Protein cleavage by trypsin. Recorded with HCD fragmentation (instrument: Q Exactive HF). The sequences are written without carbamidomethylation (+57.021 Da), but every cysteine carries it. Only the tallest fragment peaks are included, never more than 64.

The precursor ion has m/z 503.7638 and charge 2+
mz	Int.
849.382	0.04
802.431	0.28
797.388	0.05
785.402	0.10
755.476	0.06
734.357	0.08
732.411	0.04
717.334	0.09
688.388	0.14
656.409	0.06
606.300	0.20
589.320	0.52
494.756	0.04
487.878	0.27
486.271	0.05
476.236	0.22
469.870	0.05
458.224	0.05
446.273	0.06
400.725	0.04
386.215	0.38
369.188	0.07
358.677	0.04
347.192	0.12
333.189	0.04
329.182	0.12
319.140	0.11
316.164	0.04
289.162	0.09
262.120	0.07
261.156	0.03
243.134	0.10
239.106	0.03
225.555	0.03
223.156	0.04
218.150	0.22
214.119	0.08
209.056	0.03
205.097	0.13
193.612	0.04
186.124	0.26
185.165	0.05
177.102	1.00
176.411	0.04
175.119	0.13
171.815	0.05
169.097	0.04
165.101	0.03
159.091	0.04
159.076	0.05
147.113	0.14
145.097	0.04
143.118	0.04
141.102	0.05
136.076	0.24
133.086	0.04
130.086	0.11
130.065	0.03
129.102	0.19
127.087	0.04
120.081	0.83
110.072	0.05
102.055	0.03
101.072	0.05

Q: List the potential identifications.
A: GFNVIEEAK (almost certain)

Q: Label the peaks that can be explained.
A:
* 102.055 = imm E
* 120.081 = imm F
* 129.102 = y1-18
* 130.086 = y1-17
* 147.113 = y1
* 177.102 = a2
* 186.124 = NV-28 internal
* 205.097 = b2
* 214.119 = NV internal
* 218.150 = y2
* 243.134 = IE internal
* 262.120 = FN internal
* 319.140 = b3
* 329.182 = y3-18
* 347.192 = y3
* 458.224 = y4-18
* 476.236 = y4
* 494.756 = precursor-18^2
* 589.320 = y5
* 688.388 = y6
* 785.402 = y7-17
* 802.431 = y7

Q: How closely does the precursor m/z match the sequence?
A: m/z (calc) = 503.7638; error = -0.1 ppm.